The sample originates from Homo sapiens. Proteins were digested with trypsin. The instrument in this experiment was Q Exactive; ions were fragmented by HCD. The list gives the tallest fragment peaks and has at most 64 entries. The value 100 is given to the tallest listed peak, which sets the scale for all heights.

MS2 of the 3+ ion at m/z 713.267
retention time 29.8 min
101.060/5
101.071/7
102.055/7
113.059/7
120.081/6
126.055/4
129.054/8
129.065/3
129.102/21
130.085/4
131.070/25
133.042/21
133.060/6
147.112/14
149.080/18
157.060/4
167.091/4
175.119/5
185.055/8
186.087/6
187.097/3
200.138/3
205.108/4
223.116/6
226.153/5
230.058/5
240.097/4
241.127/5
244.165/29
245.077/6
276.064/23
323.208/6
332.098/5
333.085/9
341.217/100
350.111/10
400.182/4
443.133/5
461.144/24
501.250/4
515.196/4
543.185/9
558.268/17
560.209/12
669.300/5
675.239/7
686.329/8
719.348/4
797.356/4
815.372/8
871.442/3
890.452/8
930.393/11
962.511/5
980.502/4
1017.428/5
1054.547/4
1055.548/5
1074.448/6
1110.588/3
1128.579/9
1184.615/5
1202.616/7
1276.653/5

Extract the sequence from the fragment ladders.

The precursor at m/z 713.267 with charge 3+ has a neutral mass of 2136.779 Da.

y series read C-terminus first; origin at water plus a proton (19.018):
y1 147.112: +128.094 = K
y2 244.165: +97.053 = P
y3 341.217: +97.052 = P
y4 501.250: +160.033 = C(+57.02)
y5 558.268: +57.018 = G
y6 686.329: +128.061 = Q
y7 815.372: +129.043 = E
y8 930.393: +115.021 = D
y9 1017.428: +87.035 = S
y10 1074.448: +57.020 = G
From the final y ion to the whole peptide (MH+): 1063.34 = an unread stretch

Beginning at a proton (1.007), read the b ions from the N-terminus:
b2 276.064: +275.057 = a mass that would fit C(+57.02) + D
b3 333.085: +57.021 = G
b4 461.144: +128.059 = Q
b5 560.209: +99.065 = V
b6 675.239: +115.030 = D

b 675.239 plus y 1074.448 differs from the neutral mass plus two protons by 389.11 = an unread stretch

Partial sequence: [275.057 Da]GQVD[389.11 Da]GSDEQGC[+57.0215]PPK.

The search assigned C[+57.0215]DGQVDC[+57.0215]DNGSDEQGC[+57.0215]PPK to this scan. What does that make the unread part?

275.057 = C[+57.0215]D (calculated 275.058)
389.11 = C[+57.0215]DN (calculated 389.101)
The peptide's calculated mass is 2136.778 Da.

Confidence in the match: 99%
Fragment assignments: 341.22 is y3, 244.17 is y2, 461.14 is b4, 276.06 is b2, 129.10 is y1-H2O, 133.04 is a1, 558.27 is y5, 147.11 is y1, 560.21 is b5, 930.39 is y8, 333.09 is b3, 543.19 is b5-NH3, 815.37 is y7, 686.33 is y6, 101.07 is immonium Q, 102.06 is immonium E, 675.24 is b6, 1074.45 is y10, 245.08 is internal DE, 186.09 is internal GQ, 323.21 is y3-H2O, 226.15 is y2-H2O, 1017.43 is y9, 669.30 is y6-NH3, 443.13 is b4-H2O, 501.25 is y4, 130.09 is y1-NH3, 400.18 is internal DGQV, 797.36 is y7-H2O